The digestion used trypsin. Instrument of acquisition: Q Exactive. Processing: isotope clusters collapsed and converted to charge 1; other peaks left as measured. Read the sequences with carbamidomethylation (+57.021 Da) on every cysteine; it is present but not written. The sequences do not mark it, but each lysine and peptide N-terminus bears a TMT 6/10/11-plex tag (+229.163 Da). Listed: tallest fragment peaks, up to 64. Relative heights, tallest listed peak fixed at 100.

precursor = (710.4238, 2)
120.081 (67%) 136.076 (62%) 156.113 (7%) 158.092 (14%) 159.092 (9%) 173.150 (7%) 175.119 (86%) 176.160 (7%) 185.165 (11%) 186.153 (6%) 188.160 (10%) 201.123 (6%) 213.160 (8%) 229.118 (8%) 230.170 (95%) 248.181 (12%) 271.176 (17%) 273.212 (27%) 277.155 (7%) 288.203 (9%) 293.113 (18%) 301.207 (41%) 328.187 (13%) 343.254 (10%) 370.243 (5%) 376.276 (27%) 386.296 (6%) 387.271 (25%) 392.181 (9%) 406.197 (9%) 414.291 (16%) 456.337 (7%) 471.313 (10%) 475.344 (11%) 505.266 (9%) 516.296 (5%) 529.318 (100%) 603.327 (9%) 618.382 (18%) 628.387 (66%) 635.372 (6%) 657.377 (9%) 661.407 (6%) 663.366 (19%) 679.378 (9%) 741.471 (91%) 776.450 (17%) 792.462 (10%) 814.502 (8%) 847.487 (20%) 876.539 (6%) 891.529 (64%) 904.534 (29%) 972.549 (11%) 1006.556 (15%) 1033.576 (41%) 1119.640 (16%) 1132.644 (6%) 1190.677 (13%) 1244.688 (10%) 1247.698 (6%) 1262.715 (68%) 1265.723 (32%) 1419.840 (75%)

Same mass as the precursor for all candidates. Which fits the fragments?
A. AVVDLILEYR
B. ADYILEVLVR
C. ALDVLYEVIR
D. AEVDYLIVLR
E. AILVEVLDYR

Best fit: C
A count of matched b and y ions gives 3 for A, 5 for B, 16 for C, 9 for D and 5 for E.

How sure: confident
Assigned peaks: immonium Y 136.076 | y1-NH3 158.092 | y1 175.119 | VL-CO internal 185.165 | LD-CO internal 201.123 | VL internal 213.160 | LD internal 229.118 | tag ion 230.170 | y2-NH3 271.176 | a1 273.212 | LY internal 277.155 | y2 288.203 | YE internal 293.113 | b1 301.207 | LDV internal 328.187 | y3-NH3 370.243 | a2 386.296 | y3 387.271 | YEV internal 392.181 | LYE internal 406.197 | b2 414.291 | VLYE internal 505.266 | b3 529.318 | b4 628.387 | y5 679.378 | b5 741.471 | y6 792.462 | a6 876.539 | y7 891.529 | b6 904.534 | y8 1006.556 | b7 1033.576 | y9 1119.640 | b8 1132.644 | p 1419.840